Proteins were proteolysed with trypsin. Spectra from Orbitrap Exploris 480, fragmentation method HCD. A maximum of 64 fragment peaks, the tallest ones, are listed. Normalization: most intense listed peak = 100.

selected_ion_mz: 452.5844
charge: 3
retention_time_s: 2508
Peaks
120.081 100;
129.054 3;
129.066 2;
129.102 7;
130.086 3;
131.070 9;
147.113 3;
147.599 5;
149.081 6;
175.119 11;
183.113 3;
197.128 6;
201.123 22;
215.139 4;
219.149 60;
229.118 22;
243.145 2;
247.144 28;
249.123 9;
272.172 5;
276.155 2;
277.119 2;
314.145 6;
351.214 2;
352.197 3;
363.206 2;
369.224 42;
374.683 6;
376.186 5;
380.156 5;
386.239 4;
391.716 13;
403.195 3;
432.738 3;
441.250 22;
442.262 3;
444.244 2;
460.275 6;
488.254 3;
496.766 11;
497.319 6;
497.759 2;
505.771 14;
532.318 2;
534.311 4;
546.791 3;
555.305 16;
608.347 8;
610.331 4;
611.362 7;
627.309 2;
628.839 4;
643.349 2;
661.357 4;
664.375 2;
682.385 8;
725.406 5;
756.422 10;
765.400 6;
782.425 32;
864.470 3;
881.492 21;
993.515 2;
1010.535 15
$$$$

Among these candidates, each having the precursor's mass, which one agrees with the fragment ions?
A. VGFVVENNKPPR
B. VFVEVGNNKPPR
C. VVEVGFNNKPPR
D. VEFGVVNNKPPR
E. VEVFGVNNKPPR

Selected: B, VFVEVGNNKPPR. Matched b and y ions: 8 for A, 16 for B, 8 for C, 10 for D and 11 for E.

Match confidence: 0.99
Ion assignments: imm(F) at 120.081, y(1) at 175.119, int(VE-CO) at 201.123, a(2) at 219.149, int(VE) at 229.118, int(NK) at 243.145, b(2) at 247.144, y(2) at 272.172, y(3)-H2O at 351.214, y(3)-NH3 at 352.197, y(6)(2+) at 363.206, y(3) at 369.224, int(FVE) at 376.186, y(7)(2+) at 391.716, y(8)-NH3(2+) at 432.738, y(8)(2+) at 441.250, y(9)-H2O(2+) at 496.766, y(4) at 497.319, y(9)(2+) at 505.771, y(10)-NH3(2+) at 546.791, y(10)(2+) at 555.305, y(5) at 611.362, y(11)(2+) at 628.839, y(6) at 725.406, y(7)-NH3 at 765.400, y(7) at 782.425, y(8)-NH3 at 864.470, y(8) at 881.492, y(9)-NH3 at 993.515, y(9) at 1010.535